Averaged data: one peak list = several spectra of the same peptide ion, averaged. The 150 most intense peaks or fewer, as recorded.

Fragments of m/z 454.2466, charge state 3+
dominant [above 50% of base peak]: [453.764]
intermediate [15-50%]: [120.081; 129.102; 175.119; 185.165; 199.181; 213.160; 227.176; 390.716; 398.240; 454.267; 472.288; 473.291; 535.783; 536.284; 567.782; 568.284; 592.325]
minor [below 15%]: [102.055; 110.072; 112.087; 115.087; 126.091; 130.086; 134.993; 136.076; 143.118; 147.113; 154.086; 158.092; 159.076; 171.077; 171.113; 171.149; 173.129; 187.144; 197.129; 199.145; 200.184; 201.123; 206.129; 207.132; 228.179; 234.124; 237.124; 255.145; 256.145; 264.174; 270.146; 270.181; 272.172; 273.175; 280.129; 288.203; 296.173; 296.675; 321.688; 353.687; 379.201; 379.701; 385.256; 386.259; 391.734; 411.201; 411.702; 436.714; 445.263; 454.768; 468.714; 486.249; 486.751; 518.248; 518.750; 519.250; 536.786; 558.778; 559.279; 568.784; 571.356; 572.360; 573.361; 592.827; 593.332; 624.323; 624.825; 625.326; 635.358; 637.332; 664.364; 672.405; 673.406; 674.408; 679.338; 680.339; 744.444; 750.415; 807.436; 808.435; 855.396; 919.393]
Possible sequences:
1) ILVVDDDM[Oxidation]RLR (confidence 99%)
Calculated mass: 1359.7180 Da
Source protein: DNA-binding dual transcriptional regulator OmpR (ompR, P0AA16)
Position in protein: 7-17
Organism: Escherichia coli
Order taken from the database: M8-R9
Marked peaks:
| m/z | ion |
|---|---|
| 175.119 | y1 |
| 288.203 | y2 |
| 296.173 | y4++ |
| 353.687 | y5++ |
| 411.201 | y6++ |
| 468.714 | y7++ |
| 518.248 | y8++ |
| 567.782 | y9++ |
| 624.323 | y10++ |
| 227.176 | b2 |
| 158.092 | y1-NH3 |
| 264.174 | y4-CH4SO++ |
| 321.688 | y5-CH4SO++ |
| 379.201 | y6-CH4SO++ |
| 919.393 | y7-NH3 |
| 436.714 | y7-CH4SO++ |
| 486.249 | y8-CH4SO++ |
| 535.783 | y9-CH4SO++ |
| 558.778 | y9-H2O++ |
| 592.325 | y10-CH4SO++ |
| 199.181 | a2 |
| 112.087 | imm R-NH3 |
| 200.184 | a2 isotope |
| 228.179 | b2 isotope |
| 296.675 | y4++ isotope |
| 379.701 | y6-CH4SO++ isotope |
| 411.702 | y6++ isotope |
| 486.751 | y8-CH4SO++ isotope |
| 518.750 | y8++ isotope |
| 519.250 | y8++ 2nd isotope |
| 536.284 | y9-CH4SO++ isotope |
| 536.786 | y9-CH4SO++ 2nd isotope |
| 559.279 | y9-H2O++ isotope |
| 568.284 | y9++ isotope |
| 568.784 | y9++ 2nd isotope |
| 592.827 | y10-CH4SO++ isotope |
| 593.332 | y10-CH4SO++ 2nd isotope |
| 624.825 | y10++ isotope |
| 625.326 | y10++ 2nd isotope |

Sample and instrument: Organism: Escherichia coli. Peptide fragmentation: HCD.